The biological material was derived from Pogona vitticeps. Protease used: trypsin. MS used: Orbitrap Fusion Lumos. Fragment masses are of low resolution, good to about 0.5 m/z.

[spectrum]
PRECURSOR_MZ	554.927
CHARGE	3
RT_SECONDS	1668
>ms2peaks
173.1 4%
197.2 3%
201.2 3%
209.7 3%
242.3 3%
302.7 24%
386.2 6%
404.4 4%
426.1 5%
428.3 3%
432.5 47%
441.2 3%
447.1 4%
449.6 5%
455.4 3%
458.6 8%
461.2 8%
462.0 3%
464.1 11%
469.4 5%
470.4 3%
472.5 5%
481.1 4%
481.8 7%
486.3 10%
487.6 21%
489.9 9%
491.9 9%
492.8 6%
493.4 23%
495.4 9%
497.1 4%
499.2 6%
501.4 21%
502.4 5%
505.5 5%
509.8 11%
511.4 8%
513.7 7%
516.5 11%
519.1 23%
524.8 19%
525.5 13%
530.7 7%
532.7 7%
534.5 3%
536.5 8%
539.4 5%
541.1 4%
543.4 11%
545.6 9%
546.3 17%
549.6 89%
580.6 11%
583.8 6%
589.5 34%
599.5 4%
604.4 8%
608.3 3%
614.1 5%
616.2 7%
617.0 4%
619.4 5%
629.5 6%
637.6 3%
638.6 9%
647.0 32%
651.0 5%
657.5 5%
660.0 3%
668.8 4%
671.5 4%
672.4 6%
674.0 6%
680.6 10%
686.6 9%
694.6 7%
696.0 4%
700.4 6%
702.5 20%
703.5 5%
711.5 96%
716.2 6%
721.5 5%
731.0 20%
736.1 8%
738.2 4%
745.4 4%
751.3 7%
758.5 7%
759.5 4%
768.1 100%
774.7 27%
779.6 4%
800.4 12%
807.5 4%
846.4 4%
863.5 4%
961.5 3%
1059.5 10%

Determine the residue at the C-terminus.
R, that is, arginine.

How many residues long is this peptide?
Residue count: 15.

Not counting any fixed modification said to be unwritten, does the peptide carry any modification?
No, none.

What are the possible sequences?
KLEDQADSGDGERSR - 99%

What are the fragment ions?
242.3 b2; 302.7 y5 2+; 432.5 y8 2+; 486.3 b4; 489.9 y9 2+; 589.5 y11 2+; 604.4 y5; 647.0 y12 2+; 702.5 y13-H2O 2+ or y6-NH3; 711.5 y13 2+; 768.1 y14 2+; 800.4 b7; 863.5 y8; 1059.5 b10